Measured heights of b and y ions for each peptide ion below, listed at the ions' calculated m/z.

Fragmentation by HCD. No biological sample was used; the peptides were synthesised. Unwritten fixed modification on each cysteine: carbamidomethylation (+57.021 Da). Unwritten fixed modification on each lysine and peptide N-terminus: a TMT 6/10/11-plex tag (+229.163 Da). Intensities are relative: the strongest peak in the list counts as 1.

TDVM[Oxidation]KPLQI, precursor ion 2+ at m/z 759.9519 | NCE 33
ion 260.160: 0.090 y2
ion 331.218: 0.260 b1
ion 446.245: 0.950 b2
ion 470.297: 0.250 y4
ion 525.307: 0.500 b5 2+
ion 545.313: 0.240 b3
ion 573.833: 0.050 b6 2+
ion 630.375: 0.510 b7 2+
ion 692.349: 0.080 b4
ion 694.405: 1.000 b8 2+
ion 827.555: 0.180 y5
ion 974.591: 0.060 y6
ion 1049.607: 0.100 b5
ion 1073.659: 0.150 y7
ion 1188.686: 0.080 y8

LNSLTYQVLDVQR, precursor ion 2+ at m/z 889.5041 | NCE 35
ion 175.119: 0.380 y1
ion 303.178: 0.080 y2
ion 343.254: 0.330 b1
ion 402.246: 1.000 y3
ion 457.297: 0.220 b2
ion 517.273: 0.080 y4
ion 544.329: 0.260 b3
ion 630.357: 0.050 y5
ion 657.413: 0.270 b4
ion 729.425: 0.070 y6
ion 758.461: 0.320 b5
ion 857.484: 0.070 y7
ion 921.524: 0.110 b6
ion 1020.547: 0.080 y8
ion 1049.583: 0.220 b7
ion 1121.595: 0.130 y9
ion 1148.651: 0.120 b8
ion 1234.679: 0.070 y10
ion 1261.735: 0.050 b9
ion 1321.711: 0.070 y11
ion 1376.762: 0.160 b10
ion 1435.754: 0.160 y12
ion 1603.889: 0.030 b12

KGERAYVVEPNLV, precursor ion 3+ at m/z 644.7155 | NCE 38
ion 118.086: 0.060 y1
ion 231.170: 0.170 y2
ion 294.218: 0.030 b1 2+
ion 387.250: 0.020 b3 2+
ion 442.266: 0.050 y4
ion 465.300: 0.070 b4 2+
ion 500.819: 0.040 b5 2+
ion 582.351: 0.200 b6 2+
ion 587.428: 0.040 b1
ion 631.885: 0.450 b7 2+
ion 681.419: 0.410 b8 2+
ion 745.940: 1.000 b9 2+
ion 794.467: 0.090 b10 2+
ion 851.488: 0.460 b11 2+
ion 1262.762: 0.020 b7

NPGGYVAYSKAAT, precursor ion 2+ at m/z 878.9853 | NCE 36
ion 344.213: 1.000 b1
ion 441.266: 0.040 b2
ion 498.287: 0.050 b3
ion 555.309: 0.080 b4
ion 619.398: 0.080 y4
ion 706.430: 0.150 y5
ion 718.372: 0.130 b5
ion 748.419: 0.170 b10 2+
ion 783.938: 0.160 b11 2+
ion 817.441: 0.120 b6
ion 819.456: 0.120 b12 2+
ion 869.493: 0.120 y6
ion 888.478: 0.100 b7
ion 940.530: 0.150 y7
ion 1039.599: 0.060 y8
ion 1051.541: 0.060 b8
ion 1138.573: 0.030 b9
ion 1202.662: 0.020 y9
ion 1259.683: 0.040 y10
ion 1316.705: 0.020 y11
ion 1413.758: 0.180 y12

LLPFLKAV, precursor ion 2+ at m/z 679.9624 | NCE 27
ion 343.254: 0.370 b1
ion 452.297: 0.020 y6 2+
ion 456.338: 1.000 b2
ion 508.839: 0.060 y7 2+
ion 546.381: 0.050 y3
ion 585.904: 0.260 b6 2+
ion 621.423: 0.300 b7 2+
ion 659.465: 0.050 y4
ion 700.460: 0.040 b4
ion 813.544: 0.030 b5
ion 903.586: 0.790 y6
ion 1016.671: 0.190 y7

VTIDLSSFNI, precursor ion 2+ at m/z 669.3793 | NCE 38
ion 132.102: 0.030 y1
ion 246.145: 0.160 y2
ion 329.239: 0.130 b1
ion 430.286: 0.150 b2
ion 543.370: 0.150 b3
ion 658.397: 1.000 b4
ion 771.481: 0.290 b5
ion 858.513: 0.250 b6
ion 945.545: 0.200 b7
ion 1092.614: 0.020 b8
ion 1206.657: 0.020 b9